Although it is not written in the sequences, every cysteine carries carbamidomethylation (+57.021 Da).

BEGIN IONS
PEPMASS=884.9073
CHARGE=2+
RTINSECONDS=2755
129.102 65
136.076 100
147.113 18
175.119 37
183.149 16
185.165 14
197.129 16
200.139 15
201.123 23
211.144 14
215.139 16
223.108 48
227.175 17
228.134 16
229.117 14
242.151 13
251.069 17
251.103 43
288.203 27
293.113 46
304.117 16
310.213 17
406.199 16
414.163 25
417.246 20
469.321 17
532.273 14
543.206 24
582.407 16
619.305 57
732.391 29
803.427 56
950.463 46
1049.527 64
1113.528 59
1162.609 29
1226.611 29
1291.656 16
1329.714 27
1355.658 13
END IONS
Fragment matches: 136.08: imm Y | 175.12: y1 | 201.12: internal-IS | 223.11: a2 | 251.10: b2 | 288.20: y2 | 293.11: internal-YE | 406.20: internal-YEL | 414.16: b3 | 417.25: y3 | 532.27: y4 | 543.21: b4 | 619.31: y5 | 732.39: y6 | 803.43: y7 | 950.46: y8 | 1049.53: y9-CH4SO | 1113.53: y9 | 1162.61: y10-CH4SO | 1226.61: y10 | 1291.66: y11-CH4SO | 1355.66: y11
Putative peptide: SYYELYM[Oxidation]AISDELR
Chance of being right: 99%
Next best: none
Modifications: oxidation on M7 | Theoretical neutral mass: 1767.8026 Da | Backbone bonds with an ion: 12 of 13 | Protein match: Vacuolar protein sorting-associated protein 35 (PMEA_00001013, A0AAU9VR87) | Neutral mass: 1767.800 Da

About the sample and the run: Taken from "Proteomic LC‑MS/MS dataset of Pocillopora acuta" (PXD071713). The sample derives from Pocillopora acuta. Sample conditions: material: whole larvae (pool of 10); time: planula larva. The digestion used trypsin. The instrument was Q Exactive HF, and the fragmentation method was HCD.